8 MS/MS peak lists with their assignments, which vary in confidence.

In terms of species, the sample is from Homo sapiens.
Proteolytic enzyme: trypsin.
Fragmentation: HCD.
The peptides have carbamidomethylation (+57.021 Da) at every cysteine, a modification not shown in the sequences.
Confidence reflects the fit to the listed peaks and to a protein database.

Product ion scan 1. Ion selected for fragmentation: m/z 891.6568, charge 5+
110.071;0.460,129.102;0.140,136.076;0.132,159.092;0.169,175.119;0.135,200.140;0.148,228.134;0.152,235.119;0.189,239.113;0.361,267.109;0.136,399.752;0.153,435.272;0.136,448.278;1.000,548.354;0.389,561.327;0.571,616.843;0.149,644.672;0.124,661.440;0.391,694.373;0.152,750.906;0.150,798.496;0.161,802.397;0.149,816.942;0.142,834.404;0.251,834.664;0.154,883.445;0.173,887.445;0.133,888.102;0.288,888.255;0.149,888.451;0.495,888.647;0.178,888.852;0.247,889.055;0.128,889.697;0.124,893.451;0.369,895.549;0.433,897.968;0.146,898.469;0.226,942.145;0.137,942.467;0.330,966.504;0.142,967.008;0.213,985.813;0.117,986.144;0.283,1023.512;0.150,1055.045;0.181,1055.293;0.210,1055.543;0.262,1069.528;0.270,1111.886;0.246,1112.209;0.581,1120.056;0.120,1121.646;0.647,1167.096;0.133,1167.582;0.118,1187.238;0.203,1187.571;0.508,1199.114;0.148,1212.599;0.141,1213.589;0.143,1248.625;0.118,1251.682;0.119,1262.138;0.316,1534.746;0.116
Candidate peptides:
- THLMSEEEWRRLGVQQSLGWVHYMIHEPEPHILLFR	90%
Mods: none; Source protein: Cyclin-dependent kinases regulatory subunit 2 (CKS2, P33552)
Annotation:
110.071 → imm. H
136.076 → imm. Y
159.092 → imm. W
175.119 → y1
200.140 → VQ-CO internal
228.134 → VQ internal
235.119 → PH internal
239.113 → b2
267.109 → HE internal
399.752 → y6 2+
435.272 → y3
448.278 → y7 2+
548.354 → y4
561.327 → y9 2+
616.843 → y10-H2O 2+
644.672 → y15 3+
661.440 → y5
694.373 → y11 2+
798.496 → y6
887.445 → b22 3+
888.255 → p-NH3 5+
888.451 → p-NH3 5+ 13C
888.647 → p-NH3 5+ 13C2
888.852 → p-NH3 5+ 13C3
895.549 → y7
897.968 → y14 2+
898.469 → y14 2+ 13C
966.504 → y15 2+
967.008 → y15 2+ 13C
1111.886 → b27 3+
1121.646 → y9
1187.238 → b29 3+
1187.571 → b29 3+ 13C
1212.599 → b20 2+
1262.138 → b21 2+

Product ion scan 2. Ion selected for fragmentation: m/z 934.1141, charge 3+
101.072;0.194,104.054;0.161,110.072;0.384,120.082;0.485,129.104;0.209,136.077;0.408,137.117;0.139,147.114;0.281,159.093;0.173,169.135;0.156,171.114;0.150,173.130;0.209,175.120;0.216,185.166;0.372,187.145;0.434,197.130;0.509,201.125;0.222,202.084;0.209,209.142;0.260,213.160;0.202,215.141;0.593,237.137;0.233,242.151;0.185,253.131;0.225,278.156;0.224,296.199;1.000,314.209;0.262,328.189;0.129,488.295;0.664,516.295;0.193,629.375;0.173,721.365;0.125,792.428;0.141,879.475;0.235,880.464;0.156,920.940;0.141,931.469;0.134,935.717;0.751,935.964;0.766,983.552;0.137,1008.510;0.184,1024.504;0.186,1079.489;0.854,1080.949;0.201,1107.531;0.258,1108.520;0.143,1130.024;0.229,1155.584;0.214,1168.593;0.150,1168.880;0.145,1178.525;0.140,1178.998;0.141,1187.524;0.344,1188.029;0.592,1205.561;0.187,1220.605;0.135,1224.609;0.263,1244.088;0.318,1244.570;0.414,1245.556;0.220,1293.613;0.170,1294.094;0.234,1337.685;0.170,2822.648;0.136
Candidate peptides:
- LTVIDTPGFGDHINN[+0.9840]ENCWQPIMK	50%
- LTVIDTPGFGDHIN[+0.9840]NENCWQPIMK	35%
Source protein: Septin-9 (SEPTIN9, Q9UHD8)
Annotation for the first candidate:
101.072 → imm. Q
104.054 → imm. M
110.072 → imm. H
120.082 → imm. F
129.104 → y1-H2O
147.114 → y1
159.093 → imm. W
187.145 → a2
197.130 → b2-H2O
215.141 → b2
278.156 → y2
296.199 → b3-H2O
314.209 → b3
328.189 → VID internal
488.295 → y4
1079.489 → y18 2+
1130.024 → y19 2+
1178.525 → y20-H2O 2+
1178.998 → y20-NH3 2+
1187.524 → y20 2+
1188.029 → y20 2+ 13C
1205.561 → y9
1293.613 → y22 2+

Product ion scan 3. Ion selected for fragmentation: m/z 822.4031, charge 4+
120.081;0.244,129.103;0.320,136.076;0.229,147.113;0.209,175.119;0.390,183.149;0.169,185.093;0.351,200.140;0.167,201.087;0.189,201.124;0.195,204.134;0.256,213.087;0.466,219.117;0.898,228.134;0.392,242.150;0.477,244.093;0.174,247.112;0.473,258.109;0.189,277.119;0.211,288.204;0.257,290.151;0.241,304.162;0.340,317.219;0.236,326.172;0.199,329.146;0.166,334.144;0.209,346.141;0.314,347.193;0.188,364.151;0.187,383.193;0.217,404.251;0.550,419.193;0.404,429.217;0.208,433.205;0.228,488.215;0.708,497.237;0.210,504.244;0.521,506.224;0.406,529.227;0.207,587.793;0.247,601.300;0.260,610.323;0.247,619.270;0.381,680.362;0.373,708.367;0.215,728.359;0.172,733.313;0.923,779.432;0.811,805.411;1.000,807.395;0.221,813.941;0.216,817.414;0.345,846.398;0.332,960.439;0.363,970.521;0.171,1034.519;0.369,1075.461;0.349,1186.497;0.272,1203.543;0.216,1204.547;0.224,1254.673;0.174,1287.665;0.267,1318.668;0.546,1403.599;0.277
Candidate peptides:
- M[+15.9949]VSLLQEKNDLQLQVQAEQDNLNDAEER	99%
Mods: oxidation on M1; Source protein: Myosin-6 (MYH6, P13533)
Annotation:
175.119 → y1
219.117 → a2
247.112 → b2
304.162 → y2
329.146 → QAE internal
334.144 → b3
429.217 → b4-H2O
433.205 → y3
504.244 → y4
529.227 → y9-H2O 2+
587.793 → b10 2+
619.270 → y5
708.367 → b12 2+
733.313 → y6
817.414 → b7
846.398 → y7
960.439 → y8
1075.461 → y9
1186.497 → y10-NH3
1287.665 → b11
1403.599 → y12

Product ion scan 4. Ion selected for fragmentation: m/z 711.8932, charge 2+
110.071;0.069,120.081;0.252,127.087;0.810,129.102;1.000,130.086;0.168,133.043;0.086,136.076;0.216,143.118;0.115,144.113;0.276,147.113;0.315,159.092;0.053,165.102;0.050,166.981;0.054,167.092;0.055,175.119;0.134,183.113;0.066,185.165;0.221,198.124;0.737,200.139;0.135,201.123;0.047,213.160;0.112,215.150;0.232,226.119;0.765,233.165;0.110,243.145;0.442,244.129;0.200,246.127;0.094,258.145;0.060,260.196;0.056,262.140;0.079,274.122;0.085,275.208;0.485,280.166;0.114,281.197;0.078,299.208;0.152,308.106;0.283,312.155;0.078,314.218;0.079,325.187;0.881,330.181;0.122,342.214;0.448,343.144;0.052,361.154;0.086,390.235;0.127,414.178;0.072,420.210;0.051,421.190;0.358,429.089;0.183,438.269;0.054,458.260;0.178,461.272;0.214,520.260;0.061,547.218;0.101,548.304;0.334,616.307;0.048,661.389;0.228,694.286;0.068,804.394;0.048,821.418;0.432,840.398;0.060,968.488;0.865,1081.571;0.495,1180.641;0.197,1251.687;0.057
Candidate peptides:
- [+43.0058]-KAVIFCLSADKK	99%
Mods: carbamylation on the N-terminus; Source protein: Destrin (DSTN, P60981)
Annotation:
120.081 → imm. F
129.102 → y1-H2O
130.086 → y1-NH3
133.043 → imm. C(cam)
144.113 → a1
147.113 → y1
183.113 → LS-H2O internal
185.165 → VI-CO internal
201.123 → LS internal
213.160 → VI internal
215.150 → a2
226.119 → b2-NH3
243.145 → b2
244.129 → DK internal
246.127 → CL-CO internal
274.122 → CL internal
275.208 → y2
308.106 → FC internal
314.218 → a3
325.187 → b3-NH3
342.214 → b3
343.144 → CLS-H2O internal
361.154 → CLS internal
390.235 → y3
421.190 → IFC internal
438.269 → b4-NH3
461.272 → y4
520.260 → VIFC internal
548.304 → y5
661.389 → y6
804.394 → y7-NH3
821.418 → y7
968.488 → y8
1081.571 → y9
1180.641 → y10
1251.687 → y11

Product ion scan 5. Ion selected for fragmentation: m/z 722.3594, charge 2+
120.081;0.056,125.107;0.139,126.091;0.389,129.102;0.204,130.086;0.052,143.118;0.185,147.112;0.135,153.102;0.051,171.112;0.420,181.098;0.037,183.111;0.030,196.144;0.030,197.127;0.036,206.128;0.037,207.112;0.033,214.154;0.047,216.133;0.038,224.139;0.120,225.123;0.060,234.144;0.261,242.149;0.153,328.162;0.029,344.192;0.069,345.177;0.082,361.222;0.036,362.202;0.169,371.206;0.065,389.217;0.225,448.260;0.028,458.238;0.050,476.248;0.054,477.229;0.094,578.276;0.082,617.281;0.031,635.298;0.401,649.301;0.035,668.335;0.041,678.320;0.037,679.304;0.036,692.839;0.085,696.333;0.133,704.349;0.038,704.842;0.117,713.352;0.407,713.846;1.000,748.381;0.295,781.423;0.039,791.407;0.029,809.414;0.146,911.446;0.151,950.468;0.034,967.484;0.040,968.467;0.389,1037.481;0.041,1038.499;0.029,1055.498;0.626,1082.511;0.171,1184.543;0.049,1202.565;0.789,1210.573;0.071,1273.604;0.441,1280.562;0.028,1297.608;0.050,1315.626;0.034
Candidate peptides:
- [+42.0106]-KAFSGYLGTDQSK	99%
Mods: acetylation on the N-terminus; Source protein: S-formylglutathione hydrolase (ESD, P10768)
Annotation:
120.081 → imm. F
129.102 → y1-H2O
130.086 → y1-NH3
143.118 → a1
147.112 → y1
171.112 → b1
214.154 → a2
216.133 → y2-H2O
224.139 → b2-H2O
225.123 → b2-NH3
234.144 → y2
242.149 → b2
344.192 → y3-H2O
345.177 → y3-NH3
361.222 → a3
362.202 → y3
371.206 → b3-H2O
389.217 → b3
458.238 → b4-H2O
476.248 → b4
477.229 → y4
578.276 → y5
617.281 → y6-H2O
635.298 → y6
649.301 → b12 2+
668.335 → a6
678.320 → b6-H2O
679.304 → b6-NH3
696.333 → b6
713.352 → p-H2O 2+
713.846 → p-NH3 2+
748.381 → y7
781.423 → a7
791.407 → b7-H2O
809.414 → b7
911.446 → y8
950.468 → b9-NH3
967.484 → b9
968.467 → y9
1037.481 → y10-H2O
1055.498 → y10
1082.511 → b10
1202.565 → y11
1210.573 → b11
1273.604 → y12
1297.608 → b12

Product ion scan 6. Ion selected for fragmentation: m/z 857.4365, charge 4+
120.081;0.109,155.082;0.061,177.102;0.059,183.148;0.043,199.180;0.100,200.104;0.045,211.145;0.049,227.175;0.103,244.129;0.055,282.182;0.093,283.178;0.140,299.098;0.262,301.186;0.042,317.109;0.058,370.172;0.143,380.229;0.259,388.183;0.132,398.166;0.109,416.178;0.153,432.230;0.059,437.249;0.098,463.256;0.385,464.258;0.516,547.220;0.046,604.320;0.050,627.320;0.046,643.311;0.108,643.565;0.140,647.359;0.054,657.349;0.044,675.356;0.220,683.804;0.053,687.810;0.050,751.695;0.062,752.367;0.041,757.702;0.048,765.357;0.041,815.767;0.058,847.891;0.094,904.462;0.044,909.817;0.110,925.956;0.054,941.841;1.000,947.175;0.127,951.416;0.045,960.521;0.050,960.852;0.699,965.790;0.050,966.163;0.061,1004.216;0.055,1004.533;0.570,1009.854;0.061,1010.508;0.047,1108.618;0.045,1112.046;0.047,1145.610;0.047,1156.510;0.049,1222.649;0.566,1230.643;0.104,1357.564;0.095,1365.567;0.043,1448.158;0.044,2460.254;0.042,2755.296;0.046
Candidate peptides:
- GDSGVMGPPGKPGPSGQPGRPGPPGPPPAGQLIMGPK	90%
Mods: none; Source protein: Acetylcholinesterase collagenic tail peptide (COLQ, Q9Y215)
Annotation:
155.082 → GP internal
199.180 → LI-CO internal
227.175 → LI internal
244.129 → SGV internal
283.178 → y3-H2O
299.098 → b4-H2O
301.186 → y3
317.109 → b4
370.172 → PSGQ internal
380.229 → PPGK internal
388.183 → a5
398.166 → b5-H2O
416.178 → b5
432.230 → y4
437.249 → PGKPG internal
547.220 → b6
941.841 → y30 3+
960.852 → y31 3+
1004.533 → y32 3+
1108.618 → y11
1145.610 → y24 2+
1222.649 → y26 2+

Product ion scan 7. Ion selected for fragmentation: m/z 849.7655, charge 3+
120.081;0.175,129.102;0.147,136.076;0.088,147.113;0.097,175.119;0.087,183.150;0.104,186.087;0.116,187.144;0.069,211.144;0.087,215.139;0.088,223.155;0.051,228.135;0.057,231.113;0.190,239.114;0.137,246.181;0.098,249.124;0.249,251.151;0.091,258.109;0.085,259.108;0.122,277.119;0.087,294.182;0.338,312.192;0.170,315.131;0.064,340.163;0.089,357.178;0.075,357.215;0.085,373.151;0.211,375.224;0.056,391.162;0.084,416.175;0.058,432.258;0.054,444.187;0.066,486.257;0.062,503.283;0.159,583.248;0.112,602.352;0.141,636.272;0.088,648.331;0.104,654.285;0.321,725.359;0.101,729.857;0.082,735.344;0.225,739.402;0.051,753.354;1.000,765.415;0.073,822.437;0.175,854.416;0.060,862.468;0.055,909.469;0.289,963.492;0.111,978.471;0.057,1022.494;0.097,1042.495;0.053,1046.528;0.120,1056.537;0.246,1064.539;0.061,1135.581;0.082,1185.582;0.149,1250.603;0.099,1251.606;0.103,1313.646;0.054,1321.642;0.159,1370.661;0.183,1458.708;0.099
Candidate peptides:
- THTQDAVPLTLGQEFSGYVQQ[+0.9840]VK	95%
Mods: deamidation on Q21; Source protein: Fumarate hydratase, mitochondrial (FH, P07954)
Annotation:
120.081 → imm. F
129.102 → y1-H2O
136.076 → imm. Y
147.113 → y1
183.150 → PL-CO internal
186.087 → GQ internal
187.144 → LT-CO internal
211.144 → PL internal
215.139 → LT internal
228.135 → VQ internal
239.114 → b2
246.181 → y2
249.124 → EF-CO internal
258.109 → QE internal
259.108 → EF-H2O internal
277.119 → EF internal
294.182 → PLT-H2O internal
312.192 → PLT internal
315.131 → QDA internal
340.163 → b3
357.178 → VQQ[+0.9840] internal
357.215 → y3-H2O
375.224 → y3
416.175 → TQDA internal
486.257 → y4-NH3
503.283 → y4
583.248 → b5
602.352 → y5
636.272 → b6-H2O
654.285 → b6
725.359 → a7
735.344 → b7-H2O
753.354 → b7
765.415 → y6
822.437 → y7
854.416 → b16-H2O 2+
909.469 → y8
963.492 → b9
1046.528 → b10-H2O
1056.537 → y9
1064.539 → b10
1185.582 → y10
1313.646 → y11
1370.661 → y12

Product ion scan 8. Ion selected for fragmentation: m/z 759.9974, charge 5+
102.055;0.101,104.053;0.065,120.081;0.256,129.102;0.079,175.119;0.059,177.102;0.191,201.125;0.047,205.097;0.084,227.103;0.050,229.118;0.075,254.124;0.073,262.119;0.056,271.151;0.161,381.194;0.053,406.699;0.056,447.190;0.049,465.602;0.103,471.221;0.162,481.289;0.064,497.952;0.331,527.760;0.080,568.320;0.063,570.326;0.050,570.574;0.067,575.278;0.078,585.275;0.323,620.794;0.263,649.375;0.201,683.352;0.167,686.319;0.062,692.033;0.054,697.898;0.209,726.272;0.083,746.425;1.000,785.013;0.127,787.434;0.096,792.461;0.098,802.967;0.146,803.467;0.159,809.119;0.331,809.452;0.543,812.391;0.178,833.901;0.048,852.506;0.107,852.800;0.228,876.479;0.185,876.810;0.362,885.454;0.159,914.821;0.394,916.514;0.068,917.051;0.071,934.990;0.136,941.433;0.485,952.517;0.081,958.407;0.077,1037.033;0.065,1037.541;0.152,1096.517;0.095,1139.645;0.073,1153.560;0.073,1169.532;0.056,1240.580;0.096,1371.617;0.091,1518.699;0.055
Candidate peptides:
- NRPLSDEELDAMFPEGYKVLPPPAGYVPIRTPAR	99%
Mods: none; Source protein: Splicing factor 3B subunit 1 (SF3B1, O75533)
Annotation:
102.055 → imm. E
104.053 → imm. M
120.081 → imm. F
175.119 → y1
201.125 → LS internal
227.103 → PE internal
229.118 → LD internal
254.124 → b2-NH3
271.151 → b2
406.699 → b7 2+
447.190 → PEGY internal
465.602 → y13 3+
471.221 → b8 2+
481.289 → b4
497.952 → y14 3+
527.760 → b9 2+
568.320 → b5
585.275 → b10 2+
620.794 → b11 2+
649.375 → y12 2+
683.352 → b6
686.319 → b12 2+
697.898 → y13 2+
746.425 → y14 2+
802.967 → y15 2+
803.467 → y15 2+ 13C
809.119 → y22 3+
809.452 → y22 3+ 13C
812.391 → b7
852.506 → y16 2+
852.800 → y23 3+
876.479 → y24 3+
876.810 → y24 3+ 13C
914.821 → y25 3+
941.433 → b8
952.517 → y26 3+
1096.517 → b19 2+
1139.645 → y21 2+
1169.532 → b10
1240.580 → b11
1371.617 → b12
1518.699 → b13